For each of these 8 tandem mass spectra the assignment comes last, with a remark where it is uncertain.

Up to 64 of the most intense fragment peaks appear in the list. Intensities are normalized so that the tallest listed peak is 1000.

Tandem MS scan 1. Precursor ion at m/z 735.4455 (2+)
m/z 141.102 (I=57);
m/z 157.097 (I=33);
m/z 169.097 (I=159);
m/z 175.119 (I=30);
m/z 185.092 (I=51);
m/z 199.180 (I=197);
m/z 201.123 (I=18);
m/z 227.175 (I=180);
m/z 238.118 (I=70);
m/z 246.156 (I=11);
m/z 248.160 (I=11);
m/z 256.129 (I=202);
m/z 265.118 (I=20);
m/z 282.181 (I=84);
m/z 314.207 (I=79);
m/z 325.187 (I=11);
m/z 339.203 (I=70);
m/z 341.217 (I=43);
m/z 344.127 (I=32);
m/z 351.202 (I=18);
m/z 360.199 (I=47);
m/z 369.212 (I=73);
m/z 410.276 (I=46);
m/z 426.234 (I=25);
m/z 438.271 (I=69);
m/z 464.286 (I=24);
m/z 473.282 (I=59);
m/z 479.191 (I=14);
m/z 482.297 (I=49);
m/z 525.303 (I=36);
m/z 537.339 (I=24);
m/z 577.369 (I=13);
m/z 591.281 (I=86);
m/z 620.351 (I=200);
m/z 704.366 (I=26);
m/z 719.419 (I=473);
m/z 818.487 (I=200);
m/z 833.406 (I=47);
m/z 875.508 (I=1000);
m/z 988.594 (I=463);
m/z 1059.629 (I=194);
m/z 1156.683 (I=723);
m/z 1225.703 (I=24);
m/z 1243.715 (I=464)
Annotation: 175.119 -> y1+ +R | 246.156 -> y2+ +A | 360.199 -> y3+ +N | 473.282 -> y4+ +L | 620.351 -> y5+ +F | 719.419 -> y6+ +V | 818.487 -> y7+ +V | 875.508 -> y8+ +G | 988.594 -> y9+ +L | 1059.629 -> y10+ +A | 1156.683 -> y11+ +P | 1243.715 -> y12+ +S | 227.175 -> b2+ +LL | 314.207 -> b3+ +S | 482.297 -> b5+ +PA | 1225.703 -> y12-H2O+ | 464.286 -> b5-H2O+ | 577.369 -> b6-H2O+ | 199.180 -> a2+ | 141.102 -> internal PA-CO | 157.097 -> internal GV | 169.097 -> internal PA | 185.092 -> internal SP | 201.123 -> internal LS | 238.118 -> internal SPA-H2O | 256.129 -> internal SPA | 282.181 -> internal PAL | 339.203 -> internal PALG | 341.217 -> internal ALGV | 369.212 -> internal LSPA | 438.271 -> internal PALGV | 537.339 -> internal PALGVV
Top hit: LLSPALGVVFLNAR (near certain)

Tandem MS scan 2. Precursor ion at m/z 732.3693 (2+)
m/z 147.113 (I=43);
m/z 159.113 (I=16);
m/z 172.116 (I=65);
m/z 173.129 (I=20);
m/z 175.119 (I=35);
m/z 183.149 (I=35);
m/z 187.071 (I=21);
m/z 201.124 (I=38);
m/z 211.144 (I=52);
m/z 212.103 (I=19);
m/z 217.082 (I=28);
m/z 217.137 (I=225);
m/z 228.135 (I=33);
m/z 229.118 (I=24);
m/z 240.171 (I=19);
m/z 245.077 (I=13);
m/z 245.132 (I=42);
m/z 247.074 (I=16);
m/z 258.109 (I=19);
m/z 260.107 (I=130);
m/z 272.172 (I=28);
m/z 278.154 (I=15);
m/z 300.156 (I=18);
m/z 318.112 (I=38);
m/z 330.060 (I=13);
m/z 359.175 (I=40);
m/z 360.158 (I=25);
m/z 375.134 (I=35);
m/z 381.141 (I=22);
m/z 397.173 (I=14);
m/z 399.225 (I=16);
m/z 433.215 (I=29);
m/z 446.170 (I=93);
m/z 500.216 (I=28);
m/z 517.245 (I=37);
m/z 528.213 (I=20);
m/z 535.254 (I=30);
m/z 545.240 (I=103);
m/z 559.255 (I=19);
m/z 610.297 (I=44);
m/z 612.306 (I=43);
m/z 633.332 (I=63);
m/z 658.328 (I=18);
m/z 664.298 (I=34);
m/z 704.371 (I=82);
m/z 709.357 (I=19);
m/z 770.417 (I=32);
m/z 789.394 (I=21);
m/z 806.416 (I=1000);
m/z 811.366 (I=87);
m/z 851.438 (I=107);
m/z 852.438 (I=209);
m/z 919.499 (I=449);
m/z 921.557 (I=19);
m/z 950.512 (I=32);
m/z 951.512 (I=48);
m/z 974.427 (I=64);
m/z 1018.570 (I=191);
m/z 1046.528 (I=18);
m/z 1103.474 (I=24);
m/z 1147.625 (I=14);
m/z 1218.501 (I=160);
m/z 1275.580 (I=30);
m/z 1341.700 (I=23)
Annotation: 175.119 -> y1+ +R | 610.297 -> y6+ | 709.357 -> y7+ +V | 806.416 -> y8+ +P | 919.499 -> y9+ +L | 1018.570 -> y10+ +V | 187.071 -> b2+ +AD | 318.112 -> b3+ +M | 446.170 -> b4+ +Q | 545.240 -> b5+ +V | 658.328 -> b6+ +L | 789.394 -> y8-NH3+ | 528.213 -> b5-NH3+ | 517.245 -> a5+ | 183.149 -> internal LP-CO | 211.144 -> internal LP | 228.135 -> internal QV | 247.074 -> internal DM | 260.107 -> internal MQ | 359.175 -> internal MQV | 375.134 -> internal DMQ
Top hit: ADMQVLPVSGGFSR (near certain)

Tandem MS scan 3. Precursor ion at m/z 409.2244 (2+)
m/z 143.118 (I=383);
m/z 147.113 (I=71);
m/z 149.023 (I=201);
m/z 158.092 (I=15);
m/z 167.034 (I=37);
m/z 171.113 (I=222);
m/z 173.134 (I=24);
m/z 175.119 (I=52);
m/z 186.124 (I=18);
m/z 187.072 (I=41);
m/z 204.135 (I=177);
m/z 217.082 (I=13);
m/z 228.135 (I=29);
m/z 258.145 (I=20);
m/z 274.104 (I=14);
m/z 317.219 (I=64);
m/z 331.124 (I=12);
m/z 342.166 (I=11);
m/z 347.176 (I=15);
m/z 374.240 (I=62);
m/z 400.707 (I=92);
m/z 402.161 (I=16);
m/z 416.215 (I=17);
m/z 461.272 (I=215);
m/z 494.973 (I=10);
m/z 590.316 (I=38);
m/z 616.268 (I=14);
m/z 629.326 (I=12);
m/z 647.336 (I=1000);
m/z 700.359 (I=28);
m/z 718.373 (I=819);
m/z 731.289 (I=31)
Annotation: 147.113 -> y1+ +K | 204.135 -> y2+ +G | 317.219 -> y3+ +L | 374.240 -> y4+ +G | 461.272 -> y5+ +S | 590.316 -> y6+ +E | 647.336 -> y7+ +G | 718.373 -> y8+ +A | 171.113 -> b2+ +VA | 228.135 -> b3+ +G | 186.124 -> y2-H2O+ | 629.326 -> y7-H2O+ | 700.359 -> y8-H2O+ | 143.118 -> a2+ | 400.707 -> p-NH3++ | 187.072 -> internal GE | 217.082 -> internal ES | 258.145 -> internal SGL | 274.104 -> internal GES | 331.124 -> internal GESG
Top hit: VAGESGLGK (near certain)

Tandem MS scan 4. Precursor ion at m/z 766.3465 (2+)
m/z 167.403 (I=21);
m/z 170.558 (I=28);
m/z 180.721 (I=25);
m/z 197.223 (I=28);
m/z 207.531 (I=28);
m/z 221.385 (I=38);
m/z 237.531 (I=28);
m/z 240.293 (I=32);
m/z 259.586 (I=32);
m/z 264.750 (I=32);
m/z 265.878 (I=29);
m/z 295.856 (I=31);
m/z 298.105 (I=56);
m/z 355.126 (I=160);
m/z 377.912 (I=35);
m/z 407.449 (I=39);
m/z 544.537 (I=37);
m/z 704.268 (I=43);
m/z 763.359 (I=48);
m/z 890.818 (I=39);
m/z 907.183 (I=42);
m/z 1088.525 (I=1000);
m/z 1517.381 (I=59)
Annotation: 763.359 -> y7+ | 1088.525 -> y10+ +PVE | 298.105 -> b3-H2O+ | 355.126 -> b4-H2O+
Top hit: EDAGAPVEDSQGQTK (toss-up)

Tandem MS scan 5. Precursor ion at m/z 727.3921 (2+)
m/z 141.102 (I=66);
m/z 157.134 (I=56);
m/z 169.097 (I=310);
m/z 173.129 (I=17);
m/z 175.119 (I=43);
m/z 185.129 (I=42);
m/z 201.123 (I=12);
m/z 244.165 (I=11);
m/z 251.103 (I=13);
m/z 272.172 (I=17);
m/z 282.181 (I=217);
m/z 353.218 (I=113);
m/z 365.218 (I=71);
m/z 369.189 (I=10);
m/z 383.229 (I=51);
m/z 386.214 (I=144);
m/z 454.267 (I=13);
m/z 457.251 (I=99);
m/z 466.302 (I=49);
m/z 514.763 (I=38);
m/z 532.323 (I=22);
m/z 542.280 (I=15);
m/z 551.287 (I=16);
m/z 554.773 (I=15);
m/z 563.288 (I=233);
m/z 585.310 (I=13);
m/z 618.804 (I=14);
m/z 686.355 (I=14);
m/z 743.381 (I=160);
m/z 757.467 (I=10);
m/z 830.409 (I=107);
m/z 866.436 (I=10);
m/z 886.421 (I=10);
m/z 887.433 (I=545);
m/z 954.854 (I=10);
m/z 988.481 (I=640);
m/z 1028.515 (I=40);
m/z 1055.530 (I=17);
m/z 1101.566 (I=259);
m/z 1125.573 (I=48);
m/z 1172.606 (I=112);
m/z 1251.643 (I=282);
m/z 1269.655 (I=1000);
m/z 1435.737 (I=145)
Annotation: 175.119 -> y1+ +R | 386.214 -> y3+ +PN | 457.251 -> y4+ +A | 585.310 -> y5+ +Q | 686.355 -> y6+ +T | 743.381 -> y7+ +G | 830.409 -> y8+ +S | 887.433 -> y9+ +G | 988.481 -> y10+ +T | 1101.566 -> y11+ +L | 551.287 -> y11++ | 1172.606 -> y12+ +A | 1269.655 -> y13+ +P | 185.129 -> b2+ +AL | 282.181 -> b3+ +P | 353.218 -> b4+ +A | 466.302 -> b5+ +L | 369.189 -> y3-NH3+ | 542.280 -> y11-H2O++ | 1251.643 -> y13-H2O+ | 157.134 -> a2+ | 141.102 -> internal PA-CO | 169.097 -> internal PA | 383.229 -> internal PALT
Top hit: ALPALTGSGTQAPNR (near certain)

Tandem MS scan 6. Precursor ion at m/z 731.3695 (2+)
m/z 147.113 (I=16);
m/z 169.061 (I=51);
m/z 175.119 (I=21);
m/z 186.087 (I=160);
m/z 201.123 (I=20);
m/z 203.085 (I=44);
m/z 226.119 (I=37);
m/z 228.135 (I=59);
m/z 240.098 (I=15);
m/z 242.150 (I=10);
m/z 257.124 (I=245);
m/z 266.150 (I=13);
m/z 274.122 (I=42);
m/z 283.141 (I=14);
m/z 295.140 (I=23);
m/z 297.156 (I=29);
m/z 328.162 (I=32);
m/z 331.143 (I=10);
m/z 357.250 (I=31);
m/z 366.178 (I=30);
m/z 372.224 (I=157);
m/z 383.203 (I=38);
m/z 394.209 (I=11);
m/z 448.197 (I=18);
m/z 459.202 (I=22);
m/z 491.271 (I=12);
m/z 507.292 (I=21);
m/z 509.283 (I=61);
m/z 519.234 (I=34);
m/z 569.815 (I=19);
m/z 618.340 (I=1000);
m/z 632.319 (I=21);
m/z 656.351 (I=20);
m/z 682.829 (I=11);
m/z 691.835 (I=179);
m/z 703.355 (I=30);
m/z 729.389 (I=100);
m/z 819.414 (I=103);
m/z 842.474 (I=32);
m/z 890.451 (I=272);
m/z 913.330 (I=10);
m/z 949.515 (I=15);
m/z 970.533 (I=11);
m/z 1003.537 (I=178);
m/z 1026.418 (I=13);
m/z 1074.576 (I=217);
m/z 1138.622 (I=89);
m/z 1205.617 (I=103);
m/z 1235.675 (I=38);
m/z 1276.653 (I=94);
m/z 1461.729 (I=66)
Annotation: 147.113 -> y1+ +K | 372.224 -> y3+ +PQ | 509.283 -> y4+ +H | 656.351 -> y5+ +F | 819.414 -> y6+ +Y | 890.451 -> y7+ +A | 1003.537 -> y8+ +I | 1074.576 -> y9+ +A | 1205.617 -> y10+ +M | 1276.653 -> y11+ +A | 186.087 -> b2+ +GQ | 257.124 -> b3+ +A | 459.202 -> b5+ +MA | 491.271 -> y4-H2O+ | 169.061 -> b2-NH3+ | 240.098 -> b3-NH3+ | 1461.729 -> p+ | 203.085 -> internal AM | 226.119 -> internal PQ | 274.122 -> internal AMA | 331.143 -> internal QAM | 448.197 -> internal YFH | 519.234 -> internal AYFH
Top hit: GQAMAIAYFHPQK (near certain)

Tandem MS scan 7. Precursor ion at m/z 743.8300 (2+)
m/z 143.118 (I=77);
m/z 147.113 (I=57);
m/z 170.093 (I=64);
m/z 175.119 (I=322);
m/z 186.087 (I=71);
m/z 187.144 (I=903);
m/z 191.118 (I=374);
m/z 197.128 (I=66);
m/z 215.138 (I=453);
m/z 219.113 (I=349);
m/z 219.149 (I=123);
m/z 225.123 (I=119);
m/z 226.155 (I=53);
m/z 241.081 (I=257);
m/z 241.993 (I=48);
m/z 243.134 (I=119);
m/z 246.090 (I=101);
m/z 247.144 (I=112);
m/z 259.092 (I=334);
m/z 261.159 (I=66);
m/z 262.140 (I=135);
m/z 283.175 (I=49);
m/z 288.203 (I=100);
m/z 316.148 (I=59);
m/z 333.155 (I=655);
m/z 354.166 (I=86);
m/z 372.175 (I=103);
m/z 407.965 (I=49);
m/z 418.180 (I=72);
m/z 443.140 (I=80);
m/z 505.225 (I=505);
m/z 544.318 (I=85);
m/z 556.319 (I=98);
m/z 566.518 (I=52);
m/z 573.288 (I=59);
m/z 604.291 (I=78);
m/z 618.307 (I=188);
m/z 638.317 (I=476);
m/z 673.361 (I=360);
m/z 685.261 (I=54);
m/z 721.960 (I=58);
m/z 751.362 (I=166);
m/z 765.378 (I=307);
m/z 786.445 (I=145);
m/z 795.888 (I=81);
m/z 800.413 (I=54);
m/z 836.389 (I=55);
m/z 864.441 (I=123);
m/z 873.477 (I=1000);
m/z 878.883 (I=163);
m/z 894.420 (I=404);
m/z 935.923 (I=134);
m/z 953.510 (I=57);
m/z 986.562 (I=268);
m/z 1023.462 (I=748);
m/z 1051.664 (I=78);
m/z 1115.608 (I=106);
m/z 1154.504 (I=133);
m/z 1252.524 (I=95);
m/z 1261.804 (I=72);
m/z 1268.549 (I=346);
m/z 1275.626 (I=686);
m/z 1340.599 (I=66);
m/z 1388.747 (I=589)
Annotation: 147.113 -> y1+ +K | 262.140 -> y2+ +D | 505.225 -> y4+ +NE | 618.307 -> y5+ +I | 765.378 -> y6+ +F | 894.420 -> y7+ +E | 1023.462 -> y8+ +E | 1154.504 -> y9+ +M | 1268.549 -> y10+ +N | 219.113 -> b2+ +FA | 333.155 -> b3+ +N | 191.118 -> a2+
Top hit: FANMEEFINEDK (near certain)

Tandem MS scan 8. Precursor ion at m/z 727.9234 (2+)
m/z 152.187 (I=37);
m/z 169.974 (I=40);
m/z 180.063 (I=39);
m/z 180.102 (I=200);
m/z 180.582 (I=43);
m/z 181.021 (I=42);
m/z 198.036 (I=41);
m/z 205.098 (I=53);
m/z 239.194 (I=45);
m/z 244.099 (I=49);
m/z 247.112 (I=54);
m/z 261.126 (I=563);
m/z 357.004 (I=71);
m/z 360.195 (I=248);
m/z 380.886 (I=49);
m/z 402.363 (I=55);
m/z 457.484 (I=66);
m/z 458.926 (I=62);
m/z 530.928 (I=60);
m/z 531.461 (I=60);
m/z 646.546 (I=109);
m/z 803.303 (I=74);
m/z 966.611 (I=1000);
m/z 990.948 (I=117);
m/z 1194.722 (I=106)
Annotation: 966.611 -> y8+ | 1194.722 -> y10+ +VE | 261.126 -> b2+ +LM[Oxidation] | 360.195 -> b3+ +V | 247.112 -> internal M[Oxidation]V
Top hit: LM[Oxidation]VEPLQNILIR (very likely)

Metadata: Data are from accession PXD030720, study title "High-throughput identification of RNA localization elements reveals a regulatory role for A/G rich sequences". Taxon: Mus musculus. The peptides come from proteins digested with trypsin. What were the spectra measured on? Q Exactive HF. Fragment peaks have been charge-reduced to 1+ wherever their charge could be determined.